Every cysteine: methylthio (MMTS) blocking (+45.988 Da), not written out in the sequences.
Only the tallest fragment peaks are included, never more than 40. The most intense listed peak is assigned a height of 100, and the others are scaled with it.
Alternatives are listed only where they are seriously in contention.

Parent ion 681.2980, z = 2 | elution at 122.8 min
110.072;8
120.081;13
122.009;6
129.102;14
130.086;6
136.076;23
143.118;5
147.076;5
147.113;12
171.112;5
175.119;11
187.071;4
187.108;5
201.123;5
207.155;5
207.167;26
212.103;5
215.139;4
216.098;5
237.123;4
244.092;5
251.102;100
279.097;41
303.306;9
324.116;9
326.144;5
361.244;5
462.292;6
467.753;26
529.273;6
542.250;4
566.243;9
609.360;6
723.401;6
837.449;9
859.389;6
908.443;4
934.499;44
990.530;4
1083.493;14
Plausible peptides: {"DYCPNNFTTLK": "near certain, 99%"}
Mods: only the fixed ones | Elemental formula: C59H88N14O19S2 | Calculated monoisotopic mass: 1360.5792 Da | Precursor error: +1.7 ppm | Explained intensity: 70% | Backbone bonds with an ion: 8 of 10 | Protein's organism: Mus musculus | Measured neutral mass: 1360.581 Da | Residues the ladder does not order: D1-Y2, T9-L10
Peak labels: 120.08 -> immonium F, 129.10 -> y1-H2O, 130.09 -> y1-NH3, 136.08 -> immonium Y, 147.11 -> y1, 212.10 -> internal PN, 215.14 -> internal TL, 251.10 -> a2, 279.10 -> b2, 326.14 -> internal PNN, 361.24 -> y3, 462.29 -> y4, 467.75 -> y8(2+), 542.25 -> y9(2+), 609.36 -> y5, 723.40 -> y6, 837.45 -> y7, 934.50 -> y8, 1083.49 -> y9

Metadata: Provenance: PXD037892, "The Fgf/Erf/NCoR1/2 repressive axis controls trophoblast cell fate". The specimen is from Mus musculus. The sample: strain: TSGFP trophoblast stem cell line; material: trophoblast stem cells; genotype: Tbl1x-3xFlag overexpression; treatment: PD0325901; dose: 3 µM; extract: anti-FLAG co-immunoprecipitation of nuclear extract, on-bead digest; method: Q Exactive HF. Digestion: trypsin. Fragmented by HCD.